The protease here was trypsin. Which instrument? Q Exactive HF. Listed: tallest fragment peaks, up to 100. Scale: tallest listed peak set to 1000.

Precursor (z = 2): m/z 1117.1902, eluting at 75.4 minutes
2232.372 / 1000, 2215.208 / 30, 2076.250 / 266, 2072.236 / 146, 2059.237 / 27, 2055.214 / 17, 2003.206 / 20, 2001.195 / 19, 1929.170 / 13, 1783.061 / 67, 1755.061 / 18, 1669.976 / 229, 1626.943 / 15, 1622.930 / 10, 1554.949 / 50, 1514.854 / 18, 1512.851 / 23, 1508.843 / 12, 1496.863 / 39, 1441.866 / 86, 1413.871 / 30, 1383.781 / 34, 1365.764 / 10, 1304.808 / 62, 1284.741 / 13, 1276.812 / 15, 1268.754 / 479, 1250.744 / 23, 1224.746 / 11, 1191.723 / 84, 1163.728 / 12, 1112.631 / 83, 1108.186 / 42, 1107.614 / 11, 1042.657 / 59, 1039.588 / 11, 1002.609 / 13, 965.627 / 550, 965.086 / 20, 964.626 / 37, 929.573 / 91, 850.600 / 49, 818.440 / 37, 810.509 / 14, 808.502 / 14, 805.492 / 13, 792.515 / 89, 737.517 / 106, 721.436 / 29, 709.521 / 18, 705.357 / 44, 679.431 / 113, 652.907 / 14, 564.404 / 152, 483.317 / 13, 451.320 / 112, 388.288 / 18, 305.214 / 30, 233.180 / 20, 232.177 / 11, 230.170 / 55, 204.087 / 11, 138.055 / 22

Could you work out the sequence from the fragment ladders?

Precursor record: m/z 1117.1902 | charge 2+ | neutral mass 2232.366 Da.

y ladder, read from the C-terminal end, beginning with water plus a proton (19.018):
y1 451.320: +432.302 = K(+304.21)
y2 564.404: +113.084 = L/I
y3 679.431: +115.027 = D
y4 792.515: +113.084 = L/I
y5 929.573: +137.058 = H
y6 1042.657: +113.084 = L/I
y8 1268.754: +226.097 = possibly E + P (order not shown)
y9 1383.781: +115.027 = D
y10 1496.863: +113.082 = L/I
What is left from the last y ion to MH+: 736.51 = K(+304.21) with the terminal +304.21

b ladder, read from the N-terminal end, beginning with a proton (1.007):
b1 737.517: +736.510 = K(+304.21) with the terminal +304.21
b2 850.600: +113.083 = L/I
b3 965.627: +115.027 = D
b5 1191.723: +226.096 = possibly E + P (order not shown)
b6 1304.808: +113.085 = L/I
b7 1441.866: +137.058 = H
b8 1554.949: +113.083 = L/I
b9 1669.976: +115.027 = D
b10 1783.061: +113.085 = L/I
Last b -> MH+ - H2O (whole peptide): 432.30 = K(+304.21)

From these steps alone: [TMTpro]-K[TMTpro]LD[226.096]LHLDLK[TMTpro]. Mass does not tell L from I, so L stands for either.

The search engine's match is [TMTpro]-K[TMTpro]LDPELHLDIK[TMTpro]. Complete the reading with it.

The gap of 226.096 is PE, calculated 226.095.
Peptide mass: 2232.366 Da (calculated).

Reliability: 99%
Peak annotations: whole tag = 305.214; y1 = 451.320; y2 = 564.404; b6++ = 652.907; y3 = 679.431; internal-PELHLD = 705.357; a1 = 709.521; b7++ = 721.436; b1 = 737.517; y4 = 792.515; b2 = 850.600; y5 = 929.573; b3 = 965.627; y6 = 1042.657; precursor-H2O++ = 1108.186; a5 = 1163.728; b5 = 1191.723; y8-H2O = 1250.744; y8 = 1268.754; a6 = 1276.812; b6 = 1304.808; y9-H2O = 1365.764; y9 = 1383.781; a7 = 1413.871; b7 = 1441.866; y10 = 1496.863; b8 = 1554.949; b9 = 1669.976; a10 = 1755.061; b10 = 1783.061